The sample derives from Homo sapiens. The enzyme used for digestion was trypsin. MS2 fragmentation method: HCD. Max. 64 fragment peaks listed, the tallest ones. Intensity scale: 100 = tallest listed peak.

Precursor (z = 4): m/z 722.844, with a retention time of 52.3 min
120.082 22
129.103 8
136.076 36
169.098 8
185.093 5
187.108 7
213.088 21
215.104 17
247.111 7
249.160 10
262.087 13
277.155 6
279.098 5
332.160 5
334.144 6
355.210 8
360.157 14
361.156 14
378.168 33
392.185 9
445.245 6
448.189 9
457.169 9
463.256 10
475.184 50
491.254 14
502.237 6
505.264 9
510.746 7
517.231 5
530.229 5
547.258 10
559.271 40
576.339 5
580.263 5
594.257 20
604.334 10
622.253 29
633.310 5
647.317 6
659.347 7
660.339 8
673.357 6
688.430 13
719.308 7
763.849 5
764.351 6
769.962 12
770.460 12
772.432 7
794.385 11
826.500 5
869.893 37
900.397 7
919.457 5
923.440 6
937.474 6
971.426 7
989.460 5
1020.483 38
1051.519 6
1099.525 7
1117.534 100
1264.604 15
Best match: VDYILSVM(ox)NVPDFDFPPEFYEHAK
P(correct): 99%
Modifications: oxidation on M8 | Elemental formula: C136H190N28O40S | Calculated mass: 2887.3415 Da | Bond coverage: 14 of 23 | Species: Homo sapiens | Measured neutral mass: 2887.347 Da | Stretches of unproven order: V1-D2, S6-M8, P11-D12, F13-D14, P17-E18, Y20-E21, H22-K24
Fragment assignments:
imm F: 120.082
y1-H2O: 129.103
imm Y: 136.076
internal PD-CO: 185.093
a2: 187.108
internal PD: 213.088
b2: 215.104
internal VM(ox): 247.111
internal YI-CO: 249.160
internal M(ox)N: 262.087
internal YI: 277.155
internal DY: 279.098
internal SVM(ox): 334.144
y3: 355.210
b3-H2O: 360.157
internal VM(ox)N: 361.156
b3: 378.168
internal DYI: 392.185
internal SVM(ox)N: 448.189
a4: 463.256
internal PDFD: 475.184
b4: 491.254
y8-NH3^2: 502.237
internal DYIL: 505.264
y8^2: 510.746
y9^2: 559.271
a5: 576.339
y14^3: 580.263
b5: 604.334
internal PDFDF: 622.253
y5: 647.317
b6-H2O: 673.357
internal PDFDFP: 719.308
y12^2: 763.849
y12^2 iso1: 764.351
b7-H2O: 772.432
y6: 794.385
y14^2: 869.893
b8-H2O: 919.457
b8: 937.474
y8: 1020.483
b9: 1051.519
y9-H2O: 1099.525
y9: 1117.534
y10: 1264.604